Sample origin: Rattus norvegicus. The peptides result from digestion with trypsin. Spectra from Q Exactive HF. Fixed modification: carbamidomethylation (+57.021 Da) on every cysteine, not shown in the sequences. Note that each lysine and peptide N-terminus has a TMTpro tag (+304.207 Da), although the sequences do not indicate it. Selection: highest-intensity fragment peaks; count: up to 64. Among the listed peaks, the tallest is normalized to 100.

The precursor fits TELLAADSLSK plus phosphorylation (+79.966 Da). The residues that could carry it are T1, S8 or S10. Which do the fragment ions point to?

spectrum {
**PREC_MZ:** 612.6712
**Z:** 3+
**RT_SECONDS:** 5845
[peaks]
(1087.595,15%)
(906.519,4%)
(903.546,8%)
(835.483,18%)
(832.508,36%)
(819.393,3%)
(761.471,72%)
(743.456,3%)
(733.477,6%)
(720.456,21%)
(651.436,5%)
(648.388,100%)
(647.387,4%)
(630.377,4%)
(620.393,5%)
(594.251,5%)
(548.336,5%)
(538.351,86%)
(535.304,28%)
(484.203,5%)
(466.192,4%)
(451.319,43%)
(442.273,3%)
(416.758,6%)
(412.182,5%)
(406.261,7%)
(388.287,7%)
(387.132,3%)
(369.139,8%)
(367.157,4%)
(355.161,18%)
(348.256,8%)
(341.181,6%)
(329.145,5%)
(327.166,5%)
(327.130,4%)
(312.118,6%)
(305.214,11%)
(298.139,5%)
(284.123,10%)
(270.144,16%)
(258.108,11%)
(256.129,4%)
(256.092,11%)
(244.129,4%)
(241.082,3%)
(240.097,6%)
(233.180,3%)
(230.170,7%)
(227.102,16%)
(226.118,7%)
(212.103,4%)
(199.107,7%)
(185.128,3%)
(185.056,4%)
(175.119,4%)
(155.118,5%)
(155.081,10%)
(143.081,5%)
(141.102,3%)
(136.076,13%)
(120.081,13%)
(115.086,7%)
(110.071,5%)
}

Agreement with y2 at 538.351 and y3 at 651.436 is found for S8 but not for S10. It is S8, and not T1, that fits b3 at 648.388, b4 at 761.471 and b5 at 832.508. The peptide is TELLAADS[+79.9663]LSK; the site is S8.

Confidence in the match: 99%
Fragment assignments: {"451.319": "y1", "538.351": "y2", "651.436": "y3", "406.261": "b1", "535.304": "b2", "648.388": "b3", "761.471": "b4", "832.508": "b5", "903.546": "b6", "720.456": "y4-H3PO4", "835.483": "y5-H3PO4", "906.519": "y6-H3PO4", "630.377": "b3-H2O", "743.456": "b4-H2O", "1087.595": "b8-H3PO4", "620.393": "a3", "733.477": "a4", "115.086": "AA-CO internal", "143.081": "AA internal", "185.128": "LA internal", "258.108": "AAD internal", "305.214": "whole tag"}